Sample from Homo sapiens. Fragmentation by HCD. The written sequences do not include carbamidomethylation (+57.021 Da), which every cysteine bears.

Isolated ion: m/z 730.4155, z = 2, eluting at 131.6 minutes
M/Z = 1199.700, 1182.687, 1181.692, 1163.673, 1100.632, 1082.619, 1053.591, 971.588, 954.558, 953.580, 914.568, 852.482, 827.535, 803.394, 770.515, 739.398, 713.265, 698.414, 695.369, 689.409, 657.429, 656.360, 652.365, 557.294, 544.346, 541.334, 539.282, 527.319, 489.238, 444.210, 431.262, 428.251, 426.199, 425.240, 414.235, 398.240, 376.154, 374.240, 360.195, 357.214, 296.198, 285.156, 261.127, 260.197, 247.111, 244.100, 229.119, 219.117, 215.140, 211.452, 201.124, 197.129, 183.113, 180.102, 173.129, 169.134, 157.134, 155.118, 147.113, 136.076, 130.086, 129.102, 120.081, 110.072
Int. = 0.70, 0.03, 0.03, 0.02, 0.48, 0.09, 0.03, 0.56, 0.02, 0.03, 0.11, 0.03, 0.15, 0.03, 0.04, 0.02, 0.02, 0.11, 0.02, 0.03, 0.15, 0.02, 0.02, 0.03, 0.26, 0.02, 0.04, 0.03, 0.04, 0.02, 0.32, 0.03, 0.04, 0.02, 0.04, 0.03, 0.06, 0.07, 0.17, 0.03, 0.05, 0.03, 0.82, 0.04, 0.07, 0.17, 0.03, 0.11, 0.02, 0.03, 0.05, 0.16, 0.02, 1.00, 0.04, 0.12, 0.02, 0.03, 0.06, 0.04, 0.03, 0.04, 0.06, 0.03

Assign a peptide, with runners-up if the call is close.
LM(ox)VEGSGLLLGNLK - 99%

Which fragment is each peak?
y1 +K 147.113 | y2 +L 260.197 | y3 +N 374.240 | y4 +G 431.262 | y5 +L 544.346 | y6 +L 657.429 | y7 +L 770.515 | y8 +G 827.535 | y9 +S 914.568 | y10 +G 971.588 | y11 +E 1100.632 | y12 +V 1199.700 | b2 +LM(ox) 261.127 | b3 +V 360.195 | b4 +E 489.238 | b8 803.394 | y1-H2O 129.102 | y1-NH3 130.086 | y3-NH3 357.214 | y4-NH3 414.235 | y5-NH3 527.319 | y10-H2O 953.580 | y10-NH3 954.558 | y11-H2O 1082.619 | y12-H2O 1181.692 | b2-CH4SO 197.129 | b3-CH4SO 296.198 | b4-CH4SO 425.240 | b8-CH4SO 739.398 | b9-CH4SO 852.482 | p-CH4SO 2+ 698.414 | VE-CO internal 201.124 | M(ox)V-CO internal 219.117 | VE internal 229.119 | M(ox)V internal 247.111 | LGN internal 285.156 | M(ox)VE internal 376.154 | LLGN internal 398.240 | y12-H2O iso1 1182.687